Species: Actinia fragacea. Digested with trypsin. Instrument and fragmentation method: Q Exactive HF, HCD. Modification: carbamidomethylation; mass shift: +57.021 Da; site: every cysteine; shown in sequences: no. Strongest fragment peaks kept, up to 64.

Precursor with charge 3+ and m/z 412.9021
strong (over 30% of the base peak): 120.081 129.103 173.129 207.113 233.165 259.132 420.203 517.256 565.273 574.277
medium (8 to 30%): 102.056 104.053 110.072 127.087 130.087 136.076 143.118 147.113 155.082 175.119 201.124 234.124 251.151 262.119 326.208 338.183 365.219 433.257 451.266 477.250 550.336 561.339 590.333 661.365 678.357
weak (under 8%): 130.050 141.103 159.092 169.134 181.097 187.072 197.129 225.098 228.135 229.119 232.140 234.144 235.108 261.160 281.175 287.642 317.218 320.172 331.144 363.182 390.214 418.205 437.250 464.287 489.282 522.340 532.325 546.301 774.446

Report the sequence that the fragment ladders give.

In neutral form, the 3+ precursor at m/z 412.9021 has a mass of 1235.684 Da.

y ions read from the C-terminal end; the starting point is water plus a proton (19.018):
y1 175.119: +156.101 = R
y2 232.140: +57.021 = G
y3 363.182: +131.042 = M
y4 420.203: +57.021 = G
y5 517.256: +97.053 = P
y6 574.277: +57.021 = G
MH+ exceeds the last y ion by 662.41, corresponding to a gap (residues unknown)

b-ion series, N-terminus onward, starting at 1.007 (a proton):
b2 251.151: +250.144 = a gap, perhaps H + L/I
b3 338.183: +87.032 = S
b4 451.266: +113.083 = L/I
b5 550.336: +99.070 = V

From b 550.336, y 574.277 and the neutral mass: 113.09 = L/I

The steps fix [250.144 Da]SLVLGPGMGR, where a mass stands for residues that they leave open. I and L are not distinguished.

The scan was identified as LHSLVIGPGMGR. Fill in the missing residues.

The gap of 250.144 is LH, calculated 250.143.
Its calculated mass is 1235.681 Da, and the precursor gives 1235.684.

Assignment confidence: 99%
What each peak is:
175.119 → y1
232.140 → y2
363.182 → y3
420.203 → y4
517.256 → y5
259.132 → y5 2+
574.277 → y6
287.642 → y6 2+
251.151 → b2
338.183 → b3
451.266 → b4
550.336 → b5
320.172 → b3-H2O
433.257 → b4-H2O
532.325 → b5-H2O
522.340 → a5
437.250 → int(HSLV)
104.053 → immonium M
110.072 → immonium H